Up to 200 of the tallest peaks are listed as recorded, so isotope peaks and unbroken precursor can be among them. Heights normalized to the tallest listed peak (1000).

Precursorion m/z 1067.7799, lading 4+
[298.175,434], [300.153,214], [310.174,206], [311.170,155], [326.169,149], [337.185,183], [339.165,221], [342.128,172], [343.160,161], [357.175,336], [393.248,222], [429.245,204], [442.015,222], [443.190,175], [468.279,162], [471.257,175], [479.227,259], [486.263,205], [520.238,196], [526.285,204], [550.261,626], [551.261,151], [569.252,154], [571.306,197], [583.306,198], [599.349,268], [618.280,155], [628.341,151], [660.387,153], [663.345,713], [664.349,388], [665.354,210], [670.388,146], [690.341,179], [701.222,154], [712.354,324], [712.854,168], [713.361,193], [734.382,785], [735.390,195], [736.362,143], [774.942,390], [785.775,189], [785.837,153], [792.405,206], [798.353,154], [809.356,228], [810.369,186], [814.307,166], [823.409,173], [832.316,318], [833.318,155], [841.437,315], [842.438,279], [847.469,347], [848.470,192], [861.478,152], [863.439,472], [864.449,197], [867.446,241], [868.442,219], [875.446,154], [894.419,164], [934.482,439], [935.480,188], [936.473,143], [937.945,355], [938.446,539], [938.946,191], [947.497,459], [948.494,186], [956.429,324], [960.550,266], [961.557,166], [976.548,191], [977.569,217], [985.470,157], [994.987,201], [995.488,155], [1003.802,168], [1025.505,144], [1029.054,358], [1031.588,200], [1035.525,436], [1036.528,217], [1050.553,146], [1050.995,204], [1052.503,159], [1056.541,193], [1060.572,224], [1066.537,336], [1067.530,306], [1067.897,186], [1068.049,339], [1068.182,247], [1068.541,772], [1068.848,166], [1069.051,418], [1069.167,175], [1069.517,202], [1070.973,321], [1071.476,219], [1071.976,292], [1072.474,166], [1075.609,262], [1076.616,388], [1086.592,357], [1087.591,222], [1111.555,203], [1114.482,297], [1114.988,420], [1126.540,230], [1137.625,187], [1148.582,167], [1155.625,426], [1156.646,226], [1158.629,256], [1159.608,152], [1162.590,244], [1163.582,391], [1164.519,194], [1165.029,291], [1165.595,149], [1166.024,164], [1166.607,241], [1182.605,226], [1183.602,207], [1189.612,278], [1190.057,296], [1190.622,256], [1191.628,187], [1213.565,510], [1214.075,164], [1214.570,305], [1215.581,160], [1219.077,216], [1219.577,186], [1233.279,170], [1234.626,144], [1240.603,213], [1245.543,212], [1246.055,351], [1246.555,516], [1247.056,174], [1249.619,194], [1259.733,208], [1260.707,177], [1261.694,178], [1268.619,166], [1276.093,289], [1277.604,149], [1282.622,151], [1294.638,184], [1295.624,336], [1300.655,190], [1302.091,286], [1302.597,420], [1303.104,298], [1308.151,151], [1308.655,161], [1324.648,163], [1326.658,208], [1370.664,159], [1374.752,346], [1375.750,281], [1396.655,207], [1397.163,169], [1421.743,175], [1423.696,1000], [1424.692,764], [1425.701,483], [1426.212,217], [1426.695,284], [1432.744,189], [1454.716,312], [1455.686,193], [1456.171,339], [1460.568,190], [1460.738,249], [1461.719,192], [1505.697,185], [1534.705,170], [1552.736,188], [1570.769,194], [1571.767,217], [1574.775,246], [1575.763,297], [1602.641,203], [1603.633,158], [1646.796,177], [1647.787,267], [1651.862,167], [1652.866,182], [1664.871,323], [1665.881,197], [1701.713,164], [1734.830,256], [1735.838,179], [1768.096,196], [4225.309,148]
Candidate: ATTTYGLKPHDIFEANDLFENGNMTQVQTALLALANM(ox)AK
ID confidence: fairly high
Backbone bonds with an ion: 11 of 38
Protein match: Calponin (cnn2, A0A671UK19)
Protein's organism: Sparus aurata
Neutral mass: 4267.090 Da
Order not fixed by the main ion series: A1-E14, N16-D17, L18-F19, E20-T29, N36-K39
Peak annotations: 479.227 y4, 550.261 y5, 663.345 y6, 734.382 y7, 847.469 y8, 960.550 y9, 1031.588 y10, 1574.775 b14, 823.409 b15++, 937.945 b17++, 712.354 b19+++, 486.263 y5-CH4SO, 599.349 y6-CH4SO, 670.388 y7-CH4SO, 357.175 b4-H2O, 520.238 b5-H2O, 690.341 b7-H2O, 551.261 y5 M+1, 664.349 y6 M+1, 665.354 y6 M+2, 735.390 y7 M+1, 848.470 y8 M+1, 938.446 b17++ M+1, 938.946 b17++ M+2, 961.557 y9 M+1

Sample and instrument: Source species: Sparus aurata. The sample: material: skin mucus; treatment: hypoxia. Protease for the digest: trypsin. For these measurements the instrument was Q Exactive.